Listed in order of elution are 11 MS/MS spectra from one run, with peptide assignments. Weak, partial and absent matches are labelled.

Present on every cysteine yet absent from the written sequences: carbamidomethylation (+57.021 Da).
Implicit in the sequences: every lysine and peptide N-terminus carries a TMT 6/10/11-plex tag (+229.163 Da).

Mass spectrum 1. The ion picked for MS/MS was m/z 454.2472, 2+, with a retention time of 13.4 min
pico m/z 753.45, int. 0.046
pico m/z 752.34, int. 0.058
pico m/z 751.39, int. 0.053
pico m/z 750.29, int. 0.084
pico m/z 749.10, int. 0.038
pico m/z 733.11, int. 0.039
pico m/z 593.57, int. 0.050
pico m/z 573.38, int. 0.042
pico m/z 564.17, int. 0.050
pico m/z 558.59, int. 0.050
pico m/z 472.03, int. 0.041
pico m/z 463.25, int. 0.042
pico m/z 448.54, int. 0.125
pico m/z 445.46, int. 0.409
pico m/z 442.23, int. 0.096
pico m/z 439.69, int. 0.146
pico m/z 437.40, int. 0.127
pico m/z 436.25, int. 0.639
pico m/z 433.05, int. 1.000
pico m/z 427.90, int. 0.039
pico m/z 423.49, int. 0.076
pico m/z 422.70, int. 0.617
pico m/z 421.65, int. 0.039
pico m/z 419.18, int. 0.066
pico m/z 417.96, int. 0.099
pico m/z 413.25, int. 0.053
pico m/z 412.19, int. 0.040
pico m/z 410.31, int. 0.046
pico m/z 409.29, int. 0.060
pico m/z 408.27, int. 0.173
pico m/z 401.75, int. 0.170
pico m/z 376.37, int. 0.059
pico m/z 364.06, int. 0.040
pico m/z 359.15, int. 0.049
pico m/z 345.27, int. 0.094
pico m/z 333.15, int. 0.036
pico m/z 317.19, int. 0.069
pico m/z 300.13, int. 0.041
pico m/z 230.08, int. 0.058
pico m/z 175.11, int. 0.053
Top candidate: no reliable match
Measured neutral mass: 906.480 Da

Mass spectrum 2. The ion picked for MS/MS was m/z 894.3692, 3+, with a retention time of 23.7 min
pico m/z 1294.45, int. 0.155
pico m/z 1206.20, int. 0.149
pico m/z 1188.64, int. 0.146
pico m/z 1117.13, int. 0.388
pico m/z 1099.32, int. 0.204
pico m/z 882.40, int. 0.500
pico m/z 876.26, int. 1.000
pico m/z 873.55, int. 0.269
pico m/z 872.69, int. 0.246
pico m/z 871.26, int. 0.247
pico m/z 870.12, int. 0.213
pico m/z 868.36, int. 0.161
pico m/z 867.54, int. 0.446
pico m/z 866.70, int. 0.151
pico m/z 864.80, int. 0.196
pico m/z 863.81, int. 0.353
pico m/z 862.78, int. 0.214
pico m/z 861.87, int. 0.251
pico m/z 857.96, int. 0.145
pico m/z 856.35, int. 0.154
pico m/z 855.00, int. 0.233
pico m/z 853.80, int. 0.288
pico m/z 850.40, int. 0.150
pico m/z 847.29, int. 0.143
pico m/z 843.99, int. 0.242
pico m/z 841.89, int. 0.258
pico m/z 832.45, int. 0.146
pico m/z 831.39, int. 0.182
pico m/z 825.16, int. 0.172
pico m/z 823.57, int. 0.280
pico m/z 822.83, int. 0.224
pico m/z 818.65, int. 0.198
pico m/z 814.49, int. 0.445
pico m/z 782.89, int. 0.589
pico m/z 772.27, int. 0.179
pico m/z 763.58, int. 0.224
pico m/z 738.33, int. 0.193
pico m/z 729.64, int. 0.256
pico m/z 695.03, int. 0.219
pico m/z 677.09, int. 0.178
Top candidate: QHMDSDSSPSSSSTYCNQM(+15.99)MR 0.50; else QHMDSDSSPSSSSTYCNQMM(+15.99)R 0.40
Protein match: Ribonuclease pancreatic (RNASE1, P07998) | Measured neutral mass: 2680.086 Da
Labelled peaks (best match):
y5-H2O+: 677.09
y5+: 695.03
b12++: 738.33
y13++: 782.89
y15++: 870.12
b8+: 1117.13
b19++: 1188.64
y9+: 1206.20

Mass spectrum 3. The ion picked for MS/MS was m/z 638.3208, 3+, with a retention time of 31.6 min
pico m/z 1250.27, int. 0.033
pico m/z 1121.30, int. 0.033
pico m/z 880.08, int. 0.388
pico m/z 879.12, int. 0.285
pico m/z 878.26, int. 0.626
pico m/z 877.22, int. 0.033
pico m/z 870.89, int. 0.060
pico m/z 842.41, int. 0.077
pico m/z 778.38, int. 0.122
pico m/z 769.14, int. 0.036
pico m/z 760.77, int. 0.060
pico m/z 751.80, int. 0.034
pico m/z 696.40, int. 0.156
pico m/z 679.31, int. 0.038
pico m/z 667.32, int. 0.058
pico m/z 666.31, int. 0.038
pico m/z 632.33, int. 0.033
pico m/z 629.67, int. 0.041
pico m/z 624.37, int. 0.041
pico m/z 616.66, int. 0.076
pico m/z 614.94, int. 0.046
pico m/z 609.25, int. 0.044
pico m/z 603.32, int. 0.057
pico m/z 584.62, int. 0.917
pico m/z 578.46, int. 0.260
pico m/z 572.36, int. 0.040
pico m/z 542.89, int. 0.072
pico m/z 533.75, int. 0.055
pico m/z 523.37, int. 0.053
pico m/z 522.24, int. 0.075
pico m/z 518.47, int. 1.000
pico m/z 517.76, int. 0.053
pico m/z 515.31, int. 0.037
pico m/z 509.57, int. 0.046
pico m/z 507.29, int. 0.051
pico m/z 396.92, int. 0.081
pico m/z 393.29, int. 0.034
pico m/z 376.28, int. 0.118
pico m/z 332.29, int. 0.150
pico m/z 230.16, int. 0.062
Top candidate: YESGPDGGEEMRK 0.95
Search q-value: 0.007 | Protein match: Isoform S of Kinesin light chain 1 (KLC1, Q07866-8) | Measured neutral mass: 1911.941 Da
Labelled peaks:
y3++: 332.29
y1+: 376.28
b1+: 393.29
y4++: 396.92
y2-NH3+: 515.31
y7++: 518.47
b2+: 522.24
b3+: 609.25
y9++: 624.37
b4+: 666.31
y11++: 696.40
y12-H2O++: 751.80
b6+: 878.26
b6+ 13C: 879.12
b9+: 1121.30

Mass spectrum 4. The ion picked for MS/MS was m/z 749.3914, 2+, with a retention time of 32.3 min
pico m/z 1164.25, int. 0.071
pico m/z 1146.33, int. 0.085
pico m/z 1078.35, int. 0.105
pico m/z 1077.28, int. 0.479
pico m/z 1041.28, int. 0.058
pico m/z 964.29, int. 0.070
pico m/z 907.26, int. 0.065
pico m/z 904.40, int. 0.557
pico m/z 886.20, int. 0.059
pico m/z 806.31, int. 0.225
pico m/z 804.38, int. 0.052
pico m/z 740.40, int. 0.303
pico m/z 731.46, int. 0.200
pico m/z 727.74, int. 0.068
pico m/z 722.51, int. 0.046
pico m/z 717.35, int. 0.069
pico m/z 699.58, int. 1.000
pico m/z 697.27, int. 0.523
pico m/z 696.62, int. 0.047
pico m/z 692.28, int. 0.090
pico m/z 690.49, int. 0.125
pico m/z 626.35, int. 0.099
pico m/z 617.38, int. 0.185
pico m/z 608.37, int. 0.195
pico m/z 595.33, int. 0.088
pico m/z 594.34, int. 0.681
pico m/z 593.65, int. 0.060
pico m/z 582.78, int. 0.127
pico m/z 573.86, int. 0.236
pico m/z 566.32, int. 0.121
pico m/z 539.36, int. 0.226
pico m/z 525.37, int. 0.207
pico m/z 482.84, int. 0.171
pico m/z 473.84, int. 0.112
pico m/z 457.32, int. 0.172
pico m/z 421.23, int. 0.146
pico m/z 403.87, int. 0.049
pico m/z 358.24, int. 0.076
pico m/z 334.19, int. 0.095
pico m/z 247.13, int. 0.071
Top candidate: no peptide assigned
Measured neutral mass: 1496.768 Da

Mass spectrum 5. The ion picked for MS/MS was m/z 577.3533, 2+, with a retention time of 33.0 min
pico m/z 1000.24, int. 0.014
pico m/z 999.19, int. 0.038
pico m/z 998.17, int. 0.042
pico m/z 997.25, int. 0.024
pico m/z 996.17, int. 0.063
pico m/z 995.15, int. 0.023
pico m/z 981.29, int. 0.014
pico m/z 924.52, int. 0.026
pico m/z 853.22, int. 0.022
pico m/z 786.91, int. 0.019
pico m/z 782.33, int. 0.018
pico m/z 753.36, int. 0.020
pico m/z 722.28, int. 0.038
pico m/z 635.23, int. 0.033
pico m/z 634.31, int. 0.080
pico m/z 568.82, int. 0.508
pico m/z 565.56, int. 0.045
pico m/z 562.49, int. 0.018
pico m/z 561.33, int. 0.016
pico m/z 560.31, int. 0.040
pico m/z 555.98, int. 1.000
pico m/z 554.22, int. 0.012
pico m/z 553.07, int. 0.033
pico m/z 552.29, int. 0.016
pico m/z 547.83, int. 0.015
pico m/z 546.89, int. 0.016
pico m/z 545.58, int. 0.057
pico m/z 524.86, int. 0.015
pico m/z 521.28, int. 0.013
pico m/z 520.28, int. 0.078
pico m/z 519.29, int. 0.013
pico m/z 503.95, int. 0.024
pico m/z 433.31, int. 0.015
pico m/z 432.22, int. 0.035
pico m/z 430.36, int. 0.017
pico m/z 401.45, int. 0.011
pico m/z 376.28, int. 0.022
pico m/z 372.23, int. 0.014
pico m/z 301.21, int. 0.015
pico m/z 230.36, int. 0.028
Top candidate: no peptide assigned
Measured neutral mass: 1152.692 Da

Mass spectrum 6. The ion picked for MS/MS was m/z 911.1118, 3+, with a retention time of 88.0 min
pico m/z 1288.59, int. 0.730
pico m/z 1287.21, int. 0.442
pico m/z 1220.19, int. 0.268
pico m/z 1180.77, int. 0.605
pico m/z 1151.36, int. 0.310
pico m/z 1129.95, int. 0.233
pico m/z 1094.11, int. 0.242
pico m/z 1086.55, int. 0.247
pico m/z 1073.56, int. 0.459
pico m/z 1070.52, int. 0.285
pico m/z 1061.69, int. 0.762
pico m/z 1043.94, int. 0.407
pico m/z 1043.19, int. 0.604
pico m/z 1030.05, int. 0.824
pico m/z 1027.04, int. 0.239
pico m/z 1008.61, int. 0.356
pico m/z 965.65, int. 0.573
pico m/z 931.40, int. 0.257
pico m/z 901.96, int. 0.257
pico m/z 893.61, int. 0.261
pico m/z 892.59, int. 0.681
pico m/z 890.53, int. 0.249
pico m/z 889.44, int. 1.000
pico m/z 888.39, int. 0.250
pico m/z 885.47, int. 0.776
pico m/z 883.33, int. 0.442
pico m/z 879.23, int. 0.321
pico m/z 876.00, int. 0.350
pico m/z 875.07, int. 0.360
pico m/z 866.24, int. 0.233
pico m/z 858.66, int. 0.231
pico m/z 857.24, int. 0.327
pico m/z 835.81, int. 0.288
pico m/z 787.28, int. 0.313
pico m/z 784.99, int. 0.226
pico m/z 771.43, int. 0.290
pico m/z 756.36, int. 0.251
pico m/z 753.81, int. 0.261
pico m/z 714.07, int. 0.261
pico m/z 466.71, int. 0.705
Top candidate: AESELREPELQGYSAYSVSACR 0.70; else MAVDIEYRYNCMAPSLRQER 0.05
Measured neutral mass: 2730.314 Da
Labelled peaks (best match):
b11++: 756.36
b12++: 784.99
b13++: 866.24
b16++: 1027.04
b17-H2O++: 1061.69
b17++: 1070.52
y20++: 1151.36

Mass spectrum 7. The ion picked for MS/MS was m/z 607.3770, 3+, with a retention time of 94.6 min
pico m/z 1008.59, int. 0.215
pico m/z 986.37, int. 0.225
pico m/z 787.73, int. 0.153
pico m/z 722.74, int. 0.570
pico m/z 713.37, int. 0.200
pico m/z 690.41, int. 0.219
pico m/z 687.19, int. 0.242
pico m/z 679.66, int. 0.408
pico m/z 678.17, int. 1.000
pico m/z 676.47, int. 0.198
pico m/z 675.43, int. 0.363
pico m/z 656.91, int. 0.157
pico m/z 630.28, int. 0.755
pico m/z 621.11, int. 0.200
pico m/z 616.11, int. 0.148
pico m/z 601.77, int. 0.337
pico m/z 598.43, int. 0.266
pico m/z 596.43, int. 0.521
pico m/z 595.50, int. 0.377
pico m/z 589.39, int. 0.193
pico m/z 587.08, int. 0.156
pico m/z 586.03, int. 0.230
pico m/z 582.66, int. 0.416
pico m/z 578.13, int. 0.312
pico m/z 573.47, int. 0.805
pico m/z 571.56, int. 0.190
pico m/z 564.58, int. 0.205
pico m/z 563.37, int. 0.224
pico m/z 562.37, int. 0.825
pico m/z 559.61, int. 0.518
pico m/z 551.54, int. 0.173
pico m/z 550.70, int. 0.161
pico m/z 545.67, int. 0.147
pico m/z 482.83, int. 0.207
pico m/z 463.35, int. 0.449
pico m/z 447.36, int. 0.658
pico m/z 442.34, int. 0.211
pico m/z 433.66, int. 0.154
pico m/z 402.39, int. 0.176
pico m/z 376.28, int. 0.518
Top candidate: LVPLNQNHLVSK 0.99
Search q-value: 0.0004 | Protein match: HEAT repeat-containing protein 6 (HEATR6, Q6AI08) | Measured neutral mass: 1819.109 Da
Labelled peaks:
y1+: 376.28
b2+: 442.34
y2+: 463.35
y3+: 562.37
y3+ 13C: 563.37
b8++: 573.47
b9-H2O++: 621.11
b9++: 630.28
y4+: 675.43
y4+ 13C: 676.47
b10++: 679.66
b11++: 722.74
b7+: 1008.59

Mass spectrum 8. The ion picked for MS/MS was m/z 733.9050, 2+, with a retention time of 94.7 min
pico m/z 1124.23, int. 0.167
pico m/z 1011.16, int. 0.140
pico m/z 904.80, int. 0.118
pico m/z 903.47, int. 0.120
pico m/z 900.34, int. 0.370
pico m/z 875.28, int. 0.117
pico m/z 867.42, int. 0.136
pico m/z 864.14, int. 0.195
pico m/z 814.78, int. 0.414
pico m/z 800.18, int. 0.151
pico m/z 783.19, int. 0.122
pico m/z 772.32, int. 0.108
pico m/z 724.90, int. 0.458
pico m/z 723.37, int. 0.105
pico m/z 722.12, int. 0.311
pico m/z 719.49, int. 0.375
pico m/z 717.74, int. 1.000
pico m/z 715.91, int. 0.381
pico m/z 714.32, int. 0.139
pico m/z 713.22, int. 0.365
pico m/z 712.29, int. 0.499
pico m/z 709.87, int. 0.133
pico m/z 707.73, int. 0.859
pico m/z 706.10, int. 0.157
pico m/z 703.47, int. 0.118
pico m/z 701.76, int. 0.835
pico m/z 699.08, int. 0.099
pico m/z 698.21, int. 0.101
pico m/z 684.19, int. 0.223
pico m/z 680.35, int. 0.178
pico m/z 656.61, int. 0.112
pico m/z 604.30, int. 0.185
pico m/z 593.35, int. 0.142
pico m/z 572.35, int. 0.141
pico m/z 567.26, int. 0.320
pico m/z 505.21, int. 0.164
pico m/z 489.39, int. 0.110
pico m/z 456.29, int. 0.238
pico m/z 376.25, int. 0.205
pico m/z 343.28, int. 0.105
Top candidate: LIVETDTFGSR 0.30
Measured neutral mass: 1465.795 Da
Labelled peaks:
b1+: 343.28
b2+: 456.29
y5+: 567.26
b4+: 684.19
precursor-H2O++: 724.90
y7+: 783.19
b6+: 900.34
y9+: 1011.16
y10+: 1124.23

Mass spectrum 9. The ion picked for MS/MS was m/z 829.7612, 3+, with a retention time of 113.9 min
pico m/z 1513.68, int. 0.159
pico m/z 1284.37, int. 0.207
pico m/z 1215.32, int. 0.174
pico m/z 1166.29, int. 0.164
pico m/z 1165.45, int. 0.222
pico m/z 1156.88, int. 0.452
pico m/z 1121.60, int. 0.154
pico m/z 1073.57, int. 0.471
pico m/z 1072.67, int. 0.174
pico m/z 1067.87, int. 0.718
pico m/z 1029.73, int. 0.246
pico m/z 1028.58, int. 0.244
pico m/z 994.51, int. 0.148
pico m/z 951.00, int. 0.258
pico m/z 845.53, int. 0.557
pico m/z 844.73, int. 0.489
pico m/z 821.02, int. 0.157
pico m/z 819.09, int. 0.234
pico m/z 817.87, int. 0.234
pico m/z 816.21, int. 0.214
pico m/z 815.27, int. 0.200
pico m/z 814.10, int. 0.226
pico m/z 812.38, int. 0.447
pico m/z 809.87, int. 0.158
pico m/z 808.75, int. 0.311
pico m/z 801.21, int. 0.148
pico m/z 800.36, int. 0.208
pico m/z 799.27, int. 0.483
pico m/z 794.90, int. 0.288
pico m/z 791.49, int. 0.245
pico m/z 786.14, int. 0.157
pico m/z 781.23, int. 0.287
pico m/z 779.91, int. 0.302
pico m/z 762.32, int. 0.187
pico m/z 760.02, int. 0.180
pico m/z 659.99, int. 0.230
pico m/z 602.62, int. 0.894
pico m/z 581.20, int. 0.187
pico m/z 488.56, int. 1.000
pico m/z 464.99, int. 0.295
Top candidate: no peptide assigned
Measured neutral mass: 2486.262 Da

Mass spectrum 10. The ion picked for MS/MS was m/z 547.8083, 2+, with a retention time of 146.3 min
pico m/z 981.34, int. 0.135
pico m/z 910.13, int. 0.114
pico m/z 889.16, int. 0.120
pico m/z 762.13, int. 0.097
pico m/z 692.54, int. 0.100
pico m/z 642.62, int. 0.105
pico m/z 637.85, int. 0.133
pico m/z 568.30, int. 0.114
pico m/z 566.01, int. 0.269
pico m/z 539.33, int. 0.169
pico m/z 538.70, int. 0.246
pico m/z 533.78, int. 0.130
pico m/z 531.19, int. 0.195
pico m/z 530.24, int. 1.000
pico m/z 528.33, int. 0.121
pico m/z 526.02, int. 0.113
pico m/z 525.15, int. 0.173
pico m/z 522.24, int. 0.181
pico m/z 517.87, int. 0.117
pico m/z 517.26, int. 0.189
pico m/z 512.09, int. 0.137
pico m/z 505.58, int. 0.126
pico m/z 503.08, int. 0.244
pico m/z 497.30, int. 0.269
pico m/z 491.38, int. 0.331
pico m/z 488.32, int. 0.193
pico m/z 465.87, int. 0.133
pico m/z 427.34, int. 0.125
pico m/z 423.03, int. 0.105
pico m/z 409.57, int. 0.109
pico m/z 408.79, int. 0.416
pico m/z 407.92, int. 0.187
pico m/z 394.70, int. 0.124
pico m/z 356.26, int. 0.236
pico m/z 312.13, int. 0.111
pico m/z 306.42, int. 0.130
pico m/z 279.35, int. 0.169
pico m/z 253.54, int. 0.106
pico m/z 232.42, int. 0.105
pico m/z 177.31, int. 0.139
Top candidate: unassigned
Measured neutral mass: 1093.602 Da

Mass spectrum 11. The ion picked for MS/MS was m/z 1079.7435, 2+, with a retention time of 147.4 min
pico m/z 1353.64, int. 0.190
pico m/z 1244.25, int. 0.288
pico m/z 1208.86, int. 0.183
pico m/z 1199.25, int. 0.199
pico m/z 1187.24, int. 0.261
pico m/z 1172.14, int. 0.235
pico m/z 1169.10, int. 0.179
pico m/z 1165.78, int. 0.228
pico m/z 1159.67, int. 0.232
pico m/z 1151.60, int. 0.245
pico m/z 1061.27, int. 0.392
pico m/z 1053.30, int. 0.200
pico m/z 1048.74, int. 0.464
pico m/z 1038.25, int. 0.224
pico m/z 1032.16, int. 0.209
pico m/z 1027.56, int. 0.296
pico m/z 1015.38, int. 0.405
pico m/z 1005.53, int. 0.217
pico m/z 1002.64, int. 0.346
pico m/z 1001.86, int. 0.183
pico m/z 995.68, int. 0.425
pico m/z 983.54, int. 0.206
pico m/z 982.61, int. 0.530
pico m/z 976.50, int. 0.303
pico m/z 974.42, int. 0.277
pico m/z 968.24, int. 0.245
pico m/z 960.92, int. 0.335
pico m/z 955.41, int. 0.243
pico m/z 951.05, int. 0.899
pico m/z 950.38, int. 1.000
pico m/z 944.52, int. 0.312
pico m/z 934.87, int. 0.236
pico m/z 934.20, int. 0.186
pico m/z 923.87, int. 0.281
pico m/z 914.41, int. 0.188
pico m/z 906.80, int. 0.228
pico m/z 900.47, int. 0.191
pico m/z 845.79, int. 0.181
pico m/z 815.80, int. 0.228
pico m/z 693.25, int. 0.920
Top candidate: not identified
Measured neutral mass: 2157.472 Da

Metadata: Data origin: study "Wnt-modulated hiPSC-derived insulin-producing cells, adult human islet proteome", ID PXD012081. The sample was sourced from Homo sapiens. The study tests whether modulating Wnt signalling (WNT3A, WNT4, WNT5A, WNT5B, WNT5A plus WNT5B, or the tankyrase inhibitor G007-LK) helps hiPSC-derived stage 7 insulin-producing cells mature toward adult human islets. Cells from three hiPSC lines at stages S6, S7 day 7, S7 day 14 and Wnt-modulated S7 cells, together with pooled adult human islets, were compared by TMT 11-plex global proteomics. Each LC-MS run is one basic-pH fraction of a multiplexed pool, so each run holds all conditions. The enzyme used for digestion was trypsin. Spectra were acquired by CID fragmentation; the instrument was Orbitrap Fusion. Fragment tolerance: 0.5 m/z.